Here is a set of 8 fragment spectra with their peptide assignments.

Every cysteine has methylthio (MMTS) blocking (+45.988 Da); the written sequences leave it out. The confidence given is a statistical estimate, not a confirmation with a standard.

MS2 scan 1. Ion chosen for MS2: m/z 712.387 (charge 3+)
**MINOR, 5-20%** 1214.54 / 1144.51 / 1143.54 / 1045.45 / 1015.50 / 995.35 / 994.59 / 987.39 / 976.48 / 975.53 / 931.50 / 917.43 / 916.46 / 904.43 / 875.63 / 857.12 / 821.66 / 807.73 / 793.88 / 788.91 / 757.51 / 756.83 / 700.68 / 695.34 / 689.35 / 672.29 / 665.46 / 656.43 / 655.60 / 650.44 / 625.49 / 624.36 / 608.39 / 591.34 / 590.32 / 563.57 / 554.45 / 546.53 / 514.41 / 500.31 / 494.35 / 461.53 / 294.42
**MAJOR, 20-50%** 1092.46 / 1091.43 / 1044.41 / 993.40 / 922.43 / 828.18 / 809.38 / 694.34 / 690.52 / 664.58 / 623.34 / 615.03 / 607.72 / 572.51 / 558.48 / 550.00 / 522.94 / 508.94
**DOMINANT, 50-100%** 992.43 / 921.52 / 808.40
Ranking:
1. VKSQFVNQLVAINAEAEFK, confident, 99%
Labelled peaks: {"808.40": "y(7)", "992.43": "y(9)", "921.52": "y(8) or b(17)(2+)", "993.40": "y(9) iso1", "664.58": "b(12)(2+)", "694.34": "y(6)", "809.38": "y(7) iso1", "572.51": "b(10)(2+)", "1091.43": "y(10)", "522.94": "b(9)(2+)", "623.34": "y(5)", "607.72": "b(11)(2+)", "1092.46": "y(10) iso1", "1044.41": "b(9)", "494.35": "y(4)", "821.66": "b(15)(2+)", "695.34": "y(6) iso1", "590.32": "b(5)", "563.57": "b(10)-18(2+)", "546.53": "y(10)(2+)", "857.12": "b(16)(2+)", "655.60": "b(12)-18(2+)", "689.35": "b(6)", "1214.54": "b(11)", "1045.45": "b(9) iso1", "461.53": "y(8)(2+)", "624.36": "y(5) iso1", "756.83": "b(14)(2+)", "931.50": "b(8)", "672.29": "b(6)-17", "904.43": "y(8)-17", "1143.54": "b(10)"}

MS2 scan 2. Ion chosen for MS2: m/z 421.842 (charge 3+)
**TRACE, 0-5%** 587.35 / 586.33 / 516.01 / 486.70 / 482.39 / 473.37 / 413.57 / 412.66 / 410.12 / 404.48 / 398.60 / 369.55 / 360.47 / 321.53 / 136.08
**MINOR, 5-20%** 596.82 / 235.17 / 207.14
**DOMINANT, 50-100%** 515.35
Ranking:
1. AYGGCFDNDKK, probable, 90%
Labelled peaks: {"515.35": "y(9)(2+)", "207.14": "a(2)", "596.82": "y(10)(2+)", "235.17": "b(2)", "136.08": "immonium Y"}

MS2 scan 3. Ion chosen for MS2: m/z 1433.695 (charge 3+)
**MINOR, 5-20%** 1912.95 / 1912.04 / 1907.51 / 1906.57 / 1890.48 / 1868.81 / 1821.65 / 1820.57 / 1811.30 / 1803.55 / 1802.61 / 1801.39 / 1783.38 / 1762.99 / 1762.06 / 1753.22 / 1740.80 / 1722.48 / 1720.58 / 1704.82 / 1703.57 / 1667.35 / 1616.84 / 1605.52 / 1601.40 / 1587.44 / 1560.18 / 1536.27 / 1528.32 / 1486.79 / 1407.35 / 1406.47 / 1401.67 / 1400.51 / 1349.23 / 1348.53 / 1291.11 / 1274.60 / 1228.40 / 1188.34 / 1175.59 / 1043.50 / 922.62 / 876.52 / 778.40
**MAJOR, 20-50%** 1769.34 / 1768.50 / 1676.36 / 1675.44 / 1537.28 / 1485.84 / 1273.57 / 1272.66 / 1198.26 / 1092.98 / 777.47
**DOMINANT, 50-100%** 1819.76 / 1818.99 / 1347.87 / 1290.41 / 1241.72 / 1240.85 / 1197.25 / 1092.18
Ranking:
1. TMEDSVTGECETLYDVSPLPEITLQTKPWLVPFPNFR, confident, 99%
Labelled peaks: {"1240.85": "y(21)(2+)", "1197.25": "y(20)(2+)", "1347.87": "y(23)(2+)", "1818.99": "y(31)(2+)", "1092.18": "y(18)(2+)", "1290.41": "y(22)(2+)", "1768.50": "y(30)(2+)", "1272.66": "y(10)", "777.47": "y(6)", "1675.44": "y(28)(2+)", "1485.84": "y(25)(2+)", "1273.57": "y(10) iso1", "778.40": "y(6) iso1", "1801.39": "b(32)-18(2+)", "876.52": "y(7)", "1605.52": "b(14)", "922.62": "y(15)(2+)", "1912.04": "y(33)(2+)", "1536.27": "y(26)(2+)", "1868.81": "y(32)(2+)", "1762.06": "b(31)(2+)", "1228.40": "b(11)", "1720.58": "b(15)", "1175.59": "y(9)", "1188.34": "y(20)-18(2+)"}

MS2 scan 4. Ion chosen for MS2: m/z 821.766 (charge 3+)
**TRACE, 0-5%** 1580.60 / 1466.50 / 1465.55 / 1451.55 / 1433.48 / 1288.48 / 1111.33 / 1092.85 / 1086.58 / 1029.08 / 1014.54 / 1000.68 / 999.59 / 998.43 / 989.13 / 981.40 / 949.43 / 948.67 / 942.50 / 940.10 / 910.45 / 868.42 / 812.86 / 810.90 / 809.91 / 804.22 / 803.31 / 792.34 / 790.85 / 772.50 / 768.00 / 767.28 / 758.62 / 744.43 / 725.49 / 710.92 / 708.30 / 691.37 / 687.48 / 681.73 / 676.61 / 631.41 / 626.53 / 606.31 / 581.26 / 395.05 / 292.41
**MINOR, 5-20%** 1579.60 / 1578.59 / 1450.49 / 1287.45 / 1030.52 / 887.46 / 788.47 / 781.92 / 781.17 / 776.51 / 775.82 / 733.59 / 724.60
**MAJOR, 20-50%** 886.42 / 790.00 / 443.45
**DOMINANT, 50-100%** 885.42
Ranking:
1. YKPLEISEYIDNIPPPSVNFK, probable, 90%
Labelled peaks: {"885.42": "y(8)", "790.00": "b(13)(2+)", "886.42": "y(8) iso1", "443.45": "y(8)(2+)", "733.59": "b(12)(2+)", "781.17": "b(13)-18(2+)", "1578.59": "b(13)", "1579.60": "b(13) iso1", "788.47": "y(7)", "691.37": "y(6)", "676.61": "b(11)(2+)", "1086.58": "y(19)(2+)", "998.43": "y(9)", "1465.55": "b(12)", "631.41": "b(5)", "1466.50": "b(12) iso1", "999.59": "y(9) iso1"}

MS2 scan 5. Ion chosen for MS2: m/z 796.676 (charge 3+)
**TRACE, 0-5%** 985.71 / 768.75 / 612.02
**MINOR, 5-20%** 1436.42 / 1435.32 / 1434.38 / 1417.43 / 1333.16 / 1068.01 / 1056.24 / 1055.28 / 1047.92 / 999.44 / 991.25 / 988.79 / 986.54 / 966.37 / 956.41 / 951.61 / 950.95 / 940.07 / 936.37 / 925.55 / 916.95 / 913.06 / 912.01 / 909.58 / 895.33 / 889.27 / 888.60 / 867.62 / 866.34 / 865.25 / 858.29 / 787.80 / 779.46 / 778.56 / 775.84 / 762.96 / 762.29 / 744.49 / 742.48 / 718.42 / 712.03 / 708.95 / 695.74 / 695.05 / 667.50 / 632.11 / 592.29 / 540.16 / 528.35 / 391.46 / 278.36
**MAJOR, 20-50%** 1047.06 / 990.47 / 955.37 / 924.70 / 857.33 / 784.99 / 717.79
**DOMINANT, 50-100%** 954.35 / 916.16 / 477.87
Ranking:
1. YNLCPDLTFCATPPDDGNLAR, probable, 90%
Labelled peaks: {"477.87": "y(9)(2+)", "954.35": "y(9)", "916.16": "y(17)-18(2+) or y(17)-17(2+)", "990.47": "y(18)-18(2+)", "955.37": "y(9) iso1", "857.33": "y(8)", "924.70": "y(17)(2+)", "1047.06": "y(19)-18(2+)", "717.79": "b(12)(2+)", "1434.38": "b(12)", "712.03": "y(13)(2+)", "1435.32": "b(12) iso1", "708.95": "b(12)-18(2+)", "540.16": "b(4)", "865.25": "b(7)", "667.50": "b(11)(2+)", "1055.28": "y(10)", "999.44": "y(18)(2+)", "1056.24": "y(10) iso1", "1417.43": "b(12)-17", "866.34": "b(7) iso1", "762.29": "y(14)(2+)", "528.35": "y(10)(2+)", "966.37": "b(8)", "858.29": "y(8) iso1", "936.37": "y(9)-18"}

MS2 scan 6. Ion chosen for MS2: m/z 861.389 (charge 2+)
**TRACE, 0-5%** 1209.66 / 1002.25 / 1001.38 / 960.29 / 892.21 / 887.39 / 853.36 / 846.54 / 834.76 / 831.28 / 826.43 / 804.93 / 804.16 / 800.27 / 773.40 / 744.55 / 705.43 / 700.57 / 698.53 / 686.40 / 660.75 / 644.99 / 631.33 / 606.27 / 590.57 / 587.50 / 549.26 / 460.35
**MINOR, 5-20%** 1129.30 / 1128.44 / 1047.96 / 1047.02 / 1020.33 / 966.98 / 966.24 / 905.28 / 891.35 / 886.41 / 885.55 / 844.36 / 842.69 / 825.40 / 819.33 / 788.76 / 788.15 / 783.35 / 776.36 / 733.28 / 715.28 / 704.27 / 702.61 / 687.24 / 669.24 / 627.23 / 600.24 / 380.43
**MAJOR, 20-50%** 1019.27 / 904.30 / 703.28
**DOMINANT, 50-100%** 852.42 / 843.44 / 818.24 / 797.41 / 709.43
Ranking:
1. SRSEQDDAAGREDASK, confident, 99%
Labelled peaks: {"709.43": "b(13)(2+)", "852.42": "precursor-18(2+)", "818.24": "b(7)", "703.28": "b(6)", "904.30": "y(9)", "1019.27": "y(10)", "788.15": "b(15)(2+)", "819.33": "b(7) iso1", "1020.33": "y(10) iso1", "905.28": "y(9) iso1", "704.27": "b(6) iso1", "1001.38": "y(10)-18", "549.26": "y(5)", "960.29": "b(9)", "800.27": "b(7)-18"}

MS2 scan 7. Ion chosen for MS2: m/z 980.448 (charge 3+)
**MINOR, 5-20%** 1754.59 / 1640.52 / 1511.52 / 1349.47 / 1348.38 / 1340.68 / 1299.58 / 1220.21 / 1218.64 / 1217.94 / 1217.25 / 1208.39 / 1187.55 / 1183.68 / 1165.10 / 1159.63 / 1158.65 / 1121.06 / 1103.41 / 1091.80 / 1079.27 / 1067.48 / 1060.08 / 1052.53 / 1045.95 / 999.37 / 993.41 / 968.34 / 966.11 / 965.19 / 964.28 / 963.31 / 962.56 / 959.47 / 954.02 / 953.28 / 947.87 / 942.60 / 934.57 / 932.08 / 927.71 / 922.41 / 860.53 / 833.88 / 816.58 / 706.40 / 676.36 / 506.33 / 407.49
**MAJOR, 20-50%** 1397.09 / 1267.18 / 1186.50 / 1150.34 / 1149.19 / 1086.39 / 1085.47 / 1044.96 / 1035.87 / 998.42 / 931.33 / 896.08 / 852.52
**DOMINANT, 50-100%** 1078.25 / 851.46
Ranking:
1. VDVDECEEIAAQYEITSM[Oxidation]PTFVFLK, confident, 99%
Labelled peaks: {"851.46": "y(7)", "1078.25": "b(9)", "1149.19": "b(10)", "998.42": "y(8)", "1267.18": "b(22)(2+)", "1397.09": "b(24)(2+)", "1035.87": "b(18)-18(2+)", "896.08": "y(15)(2+)", "1044.96": "b(18)(2+)", "931.33": "y(16)(2+)", "1186.50": "y(10)", "1085.47": "y(9)", "852.52": "y(7) iso1", "1150.34": "b(10) iso1", "1086.39": "y(9) iso1", "1340.68": "b(23)(2+)", "1348.38": "b(12)", "965.19": "b(8)", "1052.53": "y(18)(2+)", "1208.39": "b(21)-18(2+)", "1217.25": "b(21)(2+)", "1349.47": "b(12) iso1", "1187.55": "y(10) iso1", "1640.52": "b(14)", "1079.27": "b(9) iso1", "927.71": "b(16)(2+)", "860.53": "y(14)(2+)", "999.37": "y(8) iso1", "966.11": "b(8) iso1", "1067.48": "y(9)-18", "1299.58": "y(11)", "1511.52": "b(13)", "922.41": "y(16)-18(2+)", "506.33": "y(4)"}

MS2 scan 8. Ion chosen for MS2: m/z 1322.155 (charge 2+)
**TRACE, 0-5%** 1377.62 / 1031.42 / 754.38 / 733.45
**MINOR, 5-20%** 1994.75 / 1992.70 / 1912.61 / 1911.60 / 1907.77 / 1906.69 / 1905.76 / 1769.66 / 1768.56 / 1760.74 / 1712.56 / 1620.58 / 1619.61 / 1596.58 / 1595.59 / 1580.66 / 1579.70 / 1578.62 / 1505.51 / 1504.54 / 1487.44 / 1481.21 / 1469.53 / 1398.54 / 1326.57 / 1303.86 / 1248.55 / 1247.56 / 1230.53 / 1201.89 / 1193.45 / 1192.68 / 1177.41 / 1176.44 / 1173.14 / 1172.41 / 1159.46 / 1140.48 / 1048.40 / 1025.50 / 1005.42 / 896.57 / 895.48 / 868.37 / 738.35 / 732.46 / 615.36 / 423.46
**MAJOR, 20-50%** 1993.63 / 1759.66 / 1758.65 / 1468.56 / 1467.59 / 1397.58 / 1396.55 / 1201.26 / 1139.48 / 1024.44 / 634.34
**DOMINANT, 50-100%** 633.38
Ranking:
1. LEGPVAGNFYQAAWDEYVPILYK, confident, 99%
Labelled peaks: {"633.38": "y(5)", "1467.59": "y(12)", "1201.26": "y(21)(2+)", "1396.55": "y(11)", "1468.56": "y(12) iso1", "1759.66": "y(14) iso1", "1139.48": "y(9)", "1397.58": "y(11) iso1", "1758.65": "y(14)", "634.34": "y(5) iso1", "1024.44": "y(8)", "1993.63": "b(18)-17", "1140.48": "y(9) iso1", "1578.62": "y(13)-17", "1596.58": "y(13) iso1", "1595.59": "y(13)", "1906.69": "y(15) iso1", "1247.56": "b(12)", "1504.54": "b(14)", "732.46": "y(6)", "1905.76": "y(15)", "895.48": "y(7)", "1994.75": "b(18)-17 iso1", "1230.53": "b(12)-17", "1176.44": "b(11)", "1992.70": "b(18)-18", "1172.41": "y(20)(2+)", "868.37": "b(9)-17", "1048.40": "b(10)", "1579.70": "y(13)-17 iso1", "1912.61": "b(17) iso1", "1505.51": "b(14) iso1", "1159.46": "b(11)-17", "1620.58": "b(15) iso1", "1619.61": "b(15)", "1911.60": "b(17)", "1177.41": "b(11) iso1", "1025.50": "y(8) iso1", "1248.55": "b(12) iso1", "896.57": "y(7) iso1", "738.35": "b(8)", "615.36": "y(5)-18", "1487.44": "b(14)-17", "1031.42": "b(10)-17", "733.45": "y(6) iso1"}

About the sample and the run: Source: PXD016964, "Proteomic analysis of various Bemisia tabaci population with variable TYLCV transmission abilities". Sample origin: Bemisia tabaci. Whole-body proteomes of nine laboratory-reared whitefly populations from two cryptic species (MEAM1 and MED) differing in their ability to transmit Tomato yellow leaf curl virus were compared. The aim was to find insect and bacterial symbiont proteins associated with efficient virus transmission, with three biological and three technical replicates per population. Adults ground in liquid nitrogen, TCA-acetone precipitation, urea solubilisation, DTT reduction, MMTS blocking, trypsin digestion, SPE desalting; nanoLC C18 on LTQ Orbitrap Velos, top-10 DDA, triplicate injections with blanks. Experimental condition: material: whole adult insects; medium: cotton seedlings. For digestion, trypsin was used. Data acquired on LTQ Orbitrap Velos. Low-resolution MS/MS; allow 0.5 m/z on fragment masses.